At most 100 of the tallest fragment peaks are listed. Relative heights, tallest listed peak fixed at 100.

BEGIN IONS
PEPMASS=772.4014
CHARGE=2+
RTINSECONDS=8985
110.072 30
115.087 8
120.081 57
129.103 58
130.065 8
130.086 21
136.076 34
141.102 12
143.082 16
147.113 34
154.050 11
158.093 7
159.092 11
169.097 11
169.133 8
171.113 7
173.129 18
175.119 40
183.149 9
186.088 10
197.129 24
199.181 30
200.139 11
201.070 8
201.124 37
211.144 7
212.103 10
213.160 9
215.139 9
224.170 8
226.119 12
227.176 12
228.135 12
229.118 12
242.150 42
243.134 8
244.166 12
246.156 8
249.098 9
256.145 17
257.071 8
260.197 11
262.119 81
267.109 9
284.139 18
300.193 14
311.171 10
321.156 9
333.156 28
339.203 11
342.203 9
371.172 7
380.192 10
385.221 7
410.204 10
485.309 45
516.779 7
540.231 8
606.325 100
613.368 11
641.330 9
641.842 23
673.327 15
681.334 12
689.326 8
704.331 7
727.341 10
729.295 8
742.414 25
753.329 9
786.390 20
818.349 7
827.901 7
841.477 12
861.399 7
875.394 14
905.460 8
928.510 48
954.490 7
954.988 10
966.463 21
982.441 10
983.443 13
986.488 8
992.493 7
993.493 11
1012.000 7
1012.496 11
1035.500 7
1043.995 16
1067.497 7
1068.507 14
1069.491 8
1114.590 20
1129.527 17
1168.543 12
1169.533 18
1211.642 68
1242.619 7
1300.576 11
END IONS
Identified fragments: 147.113 = y1, 260.197 = y2, 485.309 = y4, 613.368 = y5, 742.414 = y6, 841.477 = y7, 928.510 = y8, 1114.590 = y9, 1211.642 = y10, 606.325 = y10++, 641.842 = y11++, 262.119 = b2, 333.156 = b3, 129.103 = y1-H2O, 130.086 = y1-NH3, 339.203 = internal-PQI, 371.172 = internal-PWS, 727.341 = internal-PWSVEQ, 120.081 = immonium F, 159.092 = immonium W
Peptide call: FNAPWSVEQPQIK
Confidence: confident
Modifications: none | Formula: C72H106N18O20 | Backbone bonds with an ion: 10 of 12 | Measured neutral mass: 1542.788 Da

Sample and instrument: This one is from Drosophila melanogaster. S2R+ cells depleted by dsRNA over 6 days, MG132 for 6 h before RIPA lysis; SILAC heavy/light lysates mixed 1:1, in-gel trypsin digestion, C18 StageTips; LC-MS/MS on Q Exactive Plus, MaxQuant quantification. Conditions of this sample: strain: S2R+; material: cells; genotype: control knockdown (lacZ dsRNA). Enzymatic digestion was performed using trypsin. The instrument was Q Exactive Plus, and the fragmentation method was HCD.